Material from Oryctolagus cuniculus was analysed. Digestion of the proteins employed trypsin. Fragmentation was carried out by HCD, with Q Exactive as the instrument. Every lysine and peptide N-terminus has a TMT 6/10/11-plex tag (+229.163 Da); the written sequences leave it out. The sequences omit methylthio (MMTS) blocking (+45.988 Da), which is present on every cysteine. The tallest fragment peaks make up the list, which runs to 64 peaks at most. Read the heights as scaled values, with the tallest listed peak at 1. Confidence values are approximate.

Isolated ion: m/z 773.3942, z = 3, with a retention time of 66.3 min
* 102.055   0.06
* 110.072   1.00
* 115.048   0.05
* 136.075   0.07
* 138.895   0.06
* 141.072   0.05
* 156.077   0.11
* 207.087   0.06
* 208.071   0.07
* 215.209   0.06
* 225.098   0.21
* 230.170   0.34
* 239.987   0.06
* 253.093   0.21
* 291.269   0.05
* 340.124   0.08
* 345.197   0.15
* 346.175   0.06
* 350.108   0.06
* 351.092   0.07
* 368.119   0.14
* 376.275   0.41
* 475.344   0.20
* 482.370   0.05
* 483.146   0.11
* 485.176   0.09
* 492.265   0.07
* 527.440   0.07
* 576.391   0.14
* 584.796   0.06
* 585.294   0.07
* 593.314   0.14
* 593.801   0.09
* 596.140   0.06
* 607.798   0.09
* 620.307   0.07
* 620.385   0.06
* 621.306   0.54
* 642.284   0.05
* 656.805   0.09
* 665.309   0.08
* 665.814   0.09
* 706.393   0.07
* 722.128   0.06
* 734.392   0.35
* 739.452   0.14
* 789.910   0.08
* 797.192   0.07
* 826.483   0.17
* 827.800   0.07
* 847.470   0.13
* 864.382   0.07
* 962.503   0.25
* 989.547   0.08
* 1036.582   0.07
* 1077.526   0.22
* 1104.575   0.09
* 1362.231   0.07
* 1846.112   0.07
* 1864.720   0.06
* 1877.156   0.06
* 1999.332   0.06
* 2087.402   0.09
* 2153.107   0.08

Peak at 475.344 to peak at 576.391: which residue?
Observed difference: 101.047. Matching residue: threonine (T). Residue mass: 101.048.

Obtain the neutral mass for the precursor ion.
2317.161 Da; that is (m/z − 1.00728) times 3.

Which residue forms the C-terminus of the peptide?
K, that is, lysine.

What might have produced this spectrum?
DFEIIDN[Deamidated]HDYSYTVK [0.99]

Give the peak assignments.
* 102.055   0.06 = immonium E
* 110.072   1.00 = immonium H
* 115.048   0.05 = ?
* 136.075   0.07 = immonium Y
* 138.895   0.06 = ?
* 141.072   0.05 = ?
* 156.077   0.11 = ?
* 207.087   0.06 = ?
* 208.071   0.07 = ?
* 215.209   0.06 = ?
* 225.098   0.21 = int(N[Deamidated]H-CO)
* 230.170   0.34 = whole tag
* 239.987   0.06 = ?
* 253.093   0.21 = int(N[Deamidated]H)
* 291.269   0.05 = ?
* 340.124   0.08 = ?
* 345.197   0.15 = b1
* 346.175   0.06 = ?
* 350.108   0.06 = ?
* 351.092   0.07 = ?
* 368.119   0.14 = int(DN[Deamidated]H)
* 376.275   0.41 = y1
* 475.344   0.20 = y2
* 482.370   0.05 = ?
* 483.146   0.11 = int(DN[Deamidated]HD)
* 485.176   0.09 = ?
* 492.265   0.07 = b2
* 527.440   0.07 = ?
* 576.391   0.14 = y3
* 584.796   0.06 = ?
* 585.294   0.07 = ?
* 593.314   0.14 = a3
* 593.801   0.09 = ?
* 596.140   0.06 = ?
* 607.798   0.09 = b8^2
* 620.307   0.07 = ?
* 620.385   0.06 = ?
* 621.306   0.54 = b3
* 642.284   0.05 = ?
* 656.805   0.09 = ?
* 665.309   0.08 = b9^2
* 665.814   0.09 = b9^2 13C
* 706.393   0.07 = a4
* 722.128   0.06 = ?
* 734.392   0.35 = b4
* 739.452   0.14 = y4
* 789.910   0.08 = ?
* 797.192   0.07 = ?
* 826.483   0.17 = y5
* 827.800   0.07 = ?
* 847.470   0.13 = b5
* 864.382   0.07 = ?
* 962.503   0.25 = b6
* 989.547   0.08 = y6
* 1036.582   0.07 = ?
* 1077.526   0.22 = b7
* 1104.575   0.09 = y7
* 1362.231   0.07 = ?
* 1846.112   0.07 = ?
* 1864.720   0.06 = ?
* 1877.156   0.06 = ?
* 1999.332   0.06 = ?
* 2087.402   0.09 = ?
* 2153.107   0.08 = ?

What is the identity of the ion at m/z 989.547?
For m/z 989.547, the assignment is y6: the last 6 residues (YSYTVK), charge 1+.

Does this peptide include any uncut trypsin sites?
None present.

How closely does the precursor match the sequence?
The calculated m/z is 773.3913, so the error is +3.8 ppm.